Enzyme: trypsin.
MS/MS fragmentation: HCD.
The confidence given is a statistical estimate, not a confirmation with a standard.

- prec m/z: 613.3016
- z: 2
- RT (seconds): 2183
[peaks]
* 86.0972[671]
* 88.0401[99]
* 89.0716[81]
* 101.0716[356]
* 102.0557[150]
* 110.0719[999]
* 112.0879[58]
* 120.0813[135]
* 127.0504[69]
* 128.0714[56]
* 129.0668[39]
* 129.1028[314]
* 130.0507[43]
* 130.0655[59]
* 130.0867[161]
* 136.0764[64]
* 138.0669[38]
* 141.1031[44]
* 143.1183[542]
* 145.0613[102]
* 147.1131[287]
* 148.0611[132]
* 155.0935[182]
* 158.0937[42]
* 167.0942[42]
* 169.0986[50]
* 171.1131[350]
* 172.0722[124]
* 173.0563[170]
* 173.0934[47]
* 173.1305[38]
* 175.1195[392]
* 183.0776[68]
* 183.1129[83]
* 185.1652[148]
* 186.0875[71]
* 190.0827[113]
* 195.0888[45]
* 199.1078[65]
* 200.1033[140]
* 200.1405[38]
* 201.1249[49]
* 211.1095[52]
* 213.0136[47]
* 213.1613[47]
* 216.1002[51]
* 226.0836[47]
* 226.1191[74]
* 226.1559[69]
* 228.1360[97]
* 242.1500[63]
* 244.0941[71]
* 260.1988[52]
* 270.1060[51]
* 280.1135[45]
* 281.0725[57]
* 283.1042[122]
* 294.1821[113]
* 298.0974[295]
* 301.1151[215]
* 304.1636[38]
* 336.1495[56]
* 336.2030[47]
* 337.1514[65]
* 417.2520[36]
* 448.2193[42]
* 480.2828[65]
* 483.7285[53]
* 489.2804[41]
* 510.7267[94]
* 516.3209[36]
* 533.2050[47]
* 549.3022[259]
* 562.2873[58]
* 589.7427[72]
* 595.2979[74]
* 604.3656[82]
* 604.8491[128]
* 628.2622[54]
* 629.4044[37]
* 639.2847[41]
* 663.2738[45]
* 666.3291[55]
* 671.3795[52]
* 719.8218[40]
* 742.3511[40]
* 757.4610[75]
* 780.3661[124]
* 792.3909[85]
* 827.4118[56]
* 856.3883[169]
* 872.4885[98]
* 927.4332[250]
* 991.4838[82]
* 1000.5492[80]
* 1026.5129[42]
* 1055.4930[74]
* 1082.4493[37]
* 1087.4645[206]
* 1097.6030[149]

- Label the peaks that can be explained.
  88.0401 = Imm-D, 101.0716 = Imm-Q, 120.0813 = Imm-F, 129.1028 = y(1)-H2O, 130.0867 = y(1)-NH3, 143.1183 = a(2), 147.1131 = y(1), 171.1131 = b(2), 242.1500 = b(3), 294.1821 = y(2), 480.2828 = y(4), 742.3511 = y(6), 792.3909 = y(7)-CH4SO, 856.3883 = y(7), 991.4838 = y(9)-CH4SO, 1055.4930 = y(9)

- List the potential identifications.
  AVAQNM(ox)DSVFK
Certainty: fairly high

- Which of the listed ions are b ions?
  b2 and b3.

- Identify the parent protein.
  Rho GTPase-activating protein 4 (ARHGAP4, P98171), residues 870 to 880.

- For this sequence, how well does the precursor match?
  +6.3 ppm, based on a calculated m/z of 613.2977.

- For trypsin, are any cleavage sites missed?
  Missed cleavages: none.